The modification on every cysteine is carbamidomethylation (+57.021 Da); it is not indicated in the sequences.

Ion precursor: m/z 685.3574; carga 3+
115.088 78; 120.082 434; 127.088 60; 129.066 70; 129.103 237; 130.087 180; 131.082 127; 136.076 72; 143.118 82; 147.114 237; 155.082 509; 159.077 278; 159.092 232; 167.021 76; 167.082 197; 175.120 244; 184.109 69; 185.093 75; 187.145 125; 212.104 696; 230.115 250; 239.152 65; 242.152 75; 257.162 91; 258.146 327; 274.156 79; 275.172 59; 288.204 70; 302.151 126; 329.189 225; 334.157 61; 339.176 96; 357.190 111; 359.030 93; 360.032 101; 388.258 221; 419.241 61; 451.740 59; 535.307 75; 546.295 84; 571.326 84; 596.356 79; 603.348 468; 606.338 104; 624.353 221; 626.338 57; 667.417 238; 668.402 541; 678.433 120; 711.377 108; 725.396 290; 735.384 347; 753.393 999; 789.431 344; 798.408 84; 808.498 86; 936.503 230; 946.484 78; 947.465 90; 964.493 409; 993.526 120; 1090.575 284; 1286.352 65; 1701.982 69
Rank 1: (+42.01)-SARPVAEPNPGFWSQLQK
P(correct): 99%
Formula: C93H140N26O27
Matched intensity: 67%
Bonds covered: 11 of 17
Observed mass: 2053.050 Da
Residues whose order the peaks leave open: S1-R3, P4-A6, P8-N9, S14-Q15
Fragment assignments:
147.114 → y1
275.172 → y2
388.258 → y3
603.348 → y5
789.431 → y6
936.503 → y7
993.526 → y8
1090.575 → y9
357.190 → b3
624.353 → b6
753.393 → b7
964.493 → b9
129.103 → y1-H2O
130.087 → y1-NH3
257.162 → y2-H2O
258.146 → y2-NH3
339.176 → b3-H2O
535.307 → b5-H2O
606.338 → b6-H2O
735.384 → b7-H2O
946.484 → b9-H2O
947.465 → b9-NH3
596.356 → a6
725.396 → a7
127.088 → int. PG-CO
155.082 → int. PG
184.109 → int. PN-CO
212.104 → int. PN
242.152 → int. QL
302.151 → int. PGF
334.157 → int. FW
120.082 → imm F
159.092 → imm W

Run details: Organism(s): Homo sapiens. Digestion enzyme: trypsin. Fragmented by HCD.